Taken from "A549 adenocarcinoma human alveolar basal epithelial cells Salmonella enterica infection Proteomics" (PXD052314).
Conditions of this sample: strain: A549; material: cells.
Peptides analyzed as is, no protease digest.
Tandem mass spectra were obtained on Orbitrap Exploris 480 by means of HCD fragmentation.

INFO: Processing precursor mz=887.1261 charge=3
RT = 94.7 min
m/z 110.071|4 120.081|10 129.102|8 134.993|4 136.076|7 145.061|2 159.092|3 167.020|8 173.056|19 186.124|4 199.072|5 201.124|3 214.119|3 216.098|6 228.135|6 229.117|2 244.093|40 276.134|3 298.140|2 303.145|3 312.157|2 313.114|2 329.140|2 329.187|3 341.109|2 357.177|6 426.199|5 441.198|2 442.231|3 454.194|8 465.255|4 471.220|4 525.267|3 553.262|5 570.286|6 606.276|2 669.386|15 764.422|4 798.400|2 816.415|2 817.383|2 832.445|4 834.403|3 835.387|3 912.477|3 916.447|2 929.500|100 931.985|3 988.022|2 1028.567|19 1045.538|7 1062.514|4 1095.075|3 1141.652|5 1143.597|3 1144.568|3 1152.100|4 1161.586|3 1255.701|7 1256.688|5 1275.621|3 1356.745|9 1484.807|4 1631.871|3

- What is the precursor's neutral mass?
  Computed: 2658.356 Da. Method: (m/z − 1.00728) × 3.

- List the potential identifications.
  DGALNVDLTEFQTNLVPYPRIHF
Confidence: very strong
Also possible: none found

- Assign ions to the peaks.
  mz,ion
303.145,y2 +HF
669.386,y5 +PRI
832.445,y6 +Y
929.500,y7 +P
465.255,y7^2+
1028.567,y8 +V
1141.652,y9 +L
1255.701,y10 +N
1356.745,y11 +T
1484.807,y12 +Q
1631.871,y13 +F
988.022,y16^2+ +LTE
1045.538,y17^2+ +D
1095.075,y18^2+ +V
1152.100,y19^2+ +N
173.056,b2 +DG
244.093,b3 +A
357.177,b4 +L
471.220,b5 +N
570.286,b6 +V
798.400,b8 +DL
912.477,y7-NH3
1143.597,y19-NH3^2+
454.194,b5-NH3
553.262,b6-NH3
145.061,a2
216.098,a3
186.124,internal NV-CO
201.124,internal DL-CO
214.119,internal NV
228.135,internal LN
229.117,internal DL
276.134,internal FQ
442.231,internal LNVD
764.422,internal PYPRIH
110.071,immonium H
120.081,immonium F
136.076,immonium Y

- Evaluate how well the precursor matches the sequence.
  The mass error is +4.6 ppm, as the calculated m/z is 887.1220.

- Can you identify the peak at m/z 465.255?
  m/z 465.255 = y7^2+; the last 7 residues (PYPRIHF), charge 2+.

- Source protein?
  Tubulin alpha-1A chain (TUBA1A, Q71U36, Homo sapiens), residues 245 to 267 (other genes whose proteins hold it: 6).